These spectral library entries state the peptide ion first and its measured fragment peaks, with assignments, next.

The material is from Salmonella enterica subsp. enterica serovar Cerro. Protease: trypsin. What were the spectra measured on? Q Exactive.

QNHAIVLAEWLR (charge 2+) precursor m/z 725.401
(101.071 998) "a1" / (110.071 6801) "H immonium" / (120.081 2568) / (129.102 1456) / (136.075 1295) / (157.133 1821) "int. AI-CO" /
(159.092 1738) "W immonium" / (171.076 1894) / (175.119 4084) "y1" / (181.108 1202) "int. HA-CO" / (185.128 2593) "int. AI" / (199.180 1451) /
(201.123 1202) / (209.103 3752) "int. HA" / (219.079 4997) / (225.098 3264) "b2-H2O" / (247.074 9018) / (252.108 1005) "int. NH" /
(318.118 1077) / (322.187 1103) "int. HAI" / (335.146 1301) / (338.183 1515) / (345.130 1213) / (351.139 987) /
(360.158 6078) / (362.155 2012) "b3-H2O" / (363.139 4624) "b3-NH3" / (380.166 2015) "b3" / (406.181 1675) / (431.195 5483) /
(433.193 2098) "b4-H2O" / (434.178 5737) "b4-NH3" / (451.202 1540) "b4" / (466.277 6474) / (474.283 2254) "y3" / (519.263 928) /
(544.279 1467) / (546.282 1033) "b5-H2O" / (547.262 2639) "b5-NH3" / (550.260 1744) / (564.288 1374) "b5" / (603.323 1199) "y4" /
(604.347 2644) "y10++" / (604.857 1467) / (646.328 1067) "b6-NH3" / (674.358 2707) "y5" / (678.355 9999) / (707.381 1005) /
(707.884 1520) / (708.383 2085) / (716.396 3322) "p-H2O++" / (716.892 4572) "p-NH3++" / (717.385 1171) / (787.443 4677) "y6" /
(793.380 2059) / (886.513 9657) "y7" / (906.470 3208) / (999.598 9023) "y8" / (1019.540 2019) / (1020.531 927) /
(1070.636 7856) "y9" / (1090.591 2802) / (1091.579 1874) / (1207.697 1810) "y10"
Confidence: 99%

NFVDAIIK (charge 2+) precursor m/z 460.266
(70.029 198) / (72.081 3352) "V immonium" / (77.637 198) / (84.081 1048) "K-NH3 immonium" / (86.097 9999) "L/I immonium" / (87.056 1708) "a1" /
(88.040 2424) "D immonium" / (89.060 321) / (92.734 394) / (94.745 213) / (114.021 209) / (120.081 7074) "F immonium" /
(129.102 2232) "y1-H2O" / (130.065 1625) / (130.086 1611) "y1-NH3" / (133.086 272) / (136.076 6699) / (143.118 361) /
(147.112 3232) "y1" / (157.133 801) "int. AI-CO" / (171.113 307) / (175.086 1867) / (175.119 963) / (185.128 920) "int. AI" /
(199.182 262) / (215.104 293) "int. VD" / (217.097 2549) / (219.149 834) / (234.123 8525) "a2" / (235.106 431) /
(242.186 352) "y2-H2O" / (245.092 447) "b2-NH3" / (249.159 5678) / (257.129 1384) / (260.196 3613) "y2" / (262.118 1019) "b2" /
(271.177 222) / (277.155 1882) / (286.139 2636) "int. VDA" / (299.138 1727) / (300.155 2275) "int. DAI" / (327.134 852) /
(342.212 225) / (348.192 854) / (359.239 450) / (371.226 1271) / (373.281 432) "y3" / (399.223 1449) "int. VDAI" /
(413.236 251) "int. DAII" / (442.164 420) / (443.239 944) / (444.317 1471) "y4" / (472.324 1961) / (513.197 346) /
(559.344 2966) "y5" / (571.392 901) / (642.429 2531) / (658.412 1010) "y6"
Confidence: 99%

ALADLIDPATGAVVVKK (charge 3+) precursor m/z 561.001
(120.081 3310) / (129.066 585) / (129.102 2973) "y1-H2O" / (130.087 724) "y1-NH3" / (136.076 2239) / (141.102 705) /
(143.118 575) / (147.113 1230) "y1" / (157.133 9999) "a2" / (159.092 1179) / (169.097 898) / (175.119 1805) /
(183.149 1138) / (185.128 5414) "b2" / (187.071 592) / (199.180 1874) / (201.087 757) / (201.123 2186) /
(207.113 1086) / (211.144 791) / (217.134 910) / (223.108 925) / (227.175 1064) / (229.118 1916) /
(245.128 704) / (255.150 864) / (256.093 791) / (272.178 1892) / (275.207 1036) "y2" / (288.202 765) /
(300.155 4006) "int. LAD" / (327.203 581) "int. GAVV" / (342.203 1382) "int. DLI" / (362.182 1359) / (367.233 871) / (371.190 975) "b4" /
(374.273 846) "y3" / (390.176 1433) / (413.236 947) "int. LADL" / (442.922 674) / (443.262 1116) / (446.270 778) /
(473.344 796) "y4" / (476.303 988) "y10-H2O++" / (485.309 2878) "y10++" / (497.273 757) "int. PATGAV" / (499.295 1067) / (526.301 1176) /
(542.824 852) "y11++" / (544.281 702) / (590.328 660) / (596.341 1020) / (619.319 593) / (695.405 682) /
(700.474 1296) "y7" / (708.374 638) / (801.527 1670) "y8" / (822.409 2849) / (872.561 1185) "y9" / (877.413 723) /
(887.545 1257) / (935.492 648) / (969.609 5019) "y10" / (1084.633 2839) "y11"
Confidence: 99%

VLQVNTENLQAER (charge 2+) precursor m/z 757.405
(110.071 1317) / (129.102 2070) / (130.086 956) / (136.076 708) / (147.113 1621) / (157.134 2267) /
(158.092 373) "y1-NH3" / (171.113 402) / (175.119 4643) "y1" / (182.129 904) / (183.113 1599) / (185.129 1283) /
(185.165 6269) "a2" / (187.144 380) / (199.144 1166) / (200.139 3125) "int. QV-CO" / (210.124 393) / (211.107 427) /
(213.160 4265) "b2" / (228.135 1717) "int. QV" / (242.150 5624) "int. LQ" / (260.197 892) / (270.145 904) / (288.202 401) /
(304.162 831) "y2" / (324.166 350) / (325.151 365) / (341.218 7470) "b3" / (359.118 353) / (375.197 2108) "y3" /
(375.238 392) / (408.186 752) / (440.286 685) "b4" / (462.265 1191) / (501.267 383) / (503.257 2088) "y4" /
(599.326 1617) / (616.341 845) "y5" / (633.810 1329) / (642.320 1749) "y11-H2O++" / (665.310 1066) / (670.363 3037) /
(671.356 798) / (730.385 3100) "y6" / (748.359 1237) / (783.437 1101) / (785.440 407) / (859.424 2489) "y7" /
(912.491 969) / (960.473 3203) "y8" / (1027.509 414) / (1056.501 1045) "y9-H2O" / (1057.503 2184) / (1058.482 371) /
(1074.514 9999) "y9" / (1132.545 422) / (1141.555 2030) / (1142.540 688) / (1156.551 1048) "y10-NH3" / (1173.582 6938) "y10" /
(1284.632 1288) / (1285.611 425) / (1301.640 1914) "y11" / (1329.612 1047)
Confidence: 99%